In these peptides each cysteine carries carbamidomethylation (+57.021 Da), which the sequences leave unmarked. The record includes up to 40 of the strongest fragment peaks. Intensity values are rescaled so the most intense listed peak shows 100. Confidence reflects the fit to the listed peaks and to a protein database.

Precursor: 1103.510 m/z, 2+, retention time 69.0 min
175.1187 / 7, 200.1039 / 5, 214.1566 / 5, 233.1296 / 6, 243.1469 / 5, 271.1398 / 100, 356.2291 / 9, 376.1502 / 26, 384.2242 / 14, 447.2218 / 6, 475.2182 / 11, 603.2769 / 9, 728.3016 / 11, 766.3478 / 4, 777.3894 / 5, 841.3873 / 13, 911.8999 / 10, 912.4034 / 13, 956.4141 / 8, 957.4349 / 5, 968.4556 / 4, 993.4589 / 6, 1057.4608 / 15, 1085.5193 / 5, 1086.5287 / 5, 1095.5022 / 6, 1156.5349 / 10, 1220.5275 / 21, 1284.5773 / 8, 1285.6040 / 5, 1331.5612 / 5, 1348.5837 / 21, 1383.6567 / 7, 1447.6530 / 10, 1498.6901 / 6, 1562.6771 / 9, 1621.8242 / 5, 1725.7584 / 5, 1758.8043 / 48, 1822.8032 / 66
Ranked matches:
1) AAQIPYDVQYTDINYM[+15.9949]ER | 99%
Mods: oxidation on M16
Calculated monoisotopic mass: 2205.0048 Da
Explained intensity: 87%
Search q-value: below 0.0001
Organism: Mus musculus
Neutral mass: 2205.005 Da
Peak assignments: y1 = 175.1187; y5 = 728.3016; y6 = 841.3873; y7 = 956.4141; y8 = 1057.4608; y9 = 1220.5275; y10 = 1348.5837; y11 = 1447.6530; y12 = 1562.6771; y14 = 1822.8032; y14 2+ = 911.8999; b3 = 271.1398; b4 = 384.2242; y6-CH4SO = 777.3894; y8-CH4SO = 993.4589; y10-CH4SO = 1284.5773; y10-NH3 = 1331.5612; y11-CH4SO = 1383.6567; y12-CH4SO = 1498.6901; y14-CH4SO = 1758.8043; a3 = 243.1469; a4 = 356.2291; int. AQ = 200.1039; int. PYD = 376.1502; int. PYDV = 475.2182; int. PYDVQ = 603.2769; y14 2+ M+1 = 912.4034

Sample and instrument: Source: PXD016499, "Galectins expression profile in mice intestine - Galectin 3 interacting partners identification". Material from Mus musculus was analysed. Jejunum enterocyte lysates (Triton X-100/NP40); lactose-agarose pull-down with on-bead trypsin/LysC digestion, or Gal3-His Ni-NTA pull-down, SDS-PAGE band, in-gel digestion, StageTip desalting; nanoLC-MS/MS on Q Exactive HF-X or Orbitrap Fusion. The proteins had been digested by trypsin. Fragmentation = HCD.